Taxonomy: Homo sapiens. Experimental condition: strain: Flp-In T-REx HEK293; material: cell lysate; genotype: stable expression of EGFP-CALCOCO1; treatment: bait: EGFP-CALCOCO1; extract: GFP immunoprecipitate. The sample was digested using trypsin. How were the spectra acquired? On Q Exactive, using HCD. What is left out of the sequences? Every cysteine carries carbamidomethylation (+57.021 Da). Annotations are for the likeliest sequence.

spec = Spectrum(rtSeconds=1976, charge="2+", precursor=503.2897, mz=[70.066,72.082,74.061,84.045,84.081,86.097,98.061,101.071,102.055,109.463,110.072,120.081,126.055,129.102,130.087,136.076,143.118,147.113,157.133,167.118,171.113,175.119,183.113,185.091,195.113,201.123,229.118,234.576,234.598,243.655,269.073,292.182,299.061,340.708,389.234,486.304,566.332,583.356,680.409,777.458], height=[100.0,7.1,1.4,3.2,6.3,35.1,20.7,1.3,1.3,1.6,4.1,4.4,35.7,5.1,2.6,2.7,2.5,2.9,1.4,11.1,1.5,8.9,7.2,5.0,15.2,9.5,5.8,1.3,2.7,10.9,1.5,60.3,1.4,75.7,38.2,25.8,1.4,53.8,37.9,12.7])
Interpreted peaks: y1 +R 175.119 | y4 +PIT 486.304 | y4²⁺ 243.655 | y5 +P 583.356 | y5²⁺ 292.182 | y6 +P 680.409 | y6²⁺ 340.708 | y7 +P 777.458 | y7²⁺ 389.234 | b2 +LD 229.118 | y5-NH3 566.332 | a2 201.123 | int. PP-CO 167.118 | int. PP 195.113 | imm P 70.066 | imm T 74.061 | imm L/I 86.097
Call: LDPPPPITR
Confidence: 99%
Alternatives: n/a
Calculated monoisotopic mass: 1004.5655 Da
Error: -0.6 ppm
From protein: Uncharacterized protein C1orf226 (C1orf226, A1L170)
Protein positions: 116-124
Residues the ladder does not order: L1-D2, P6-T8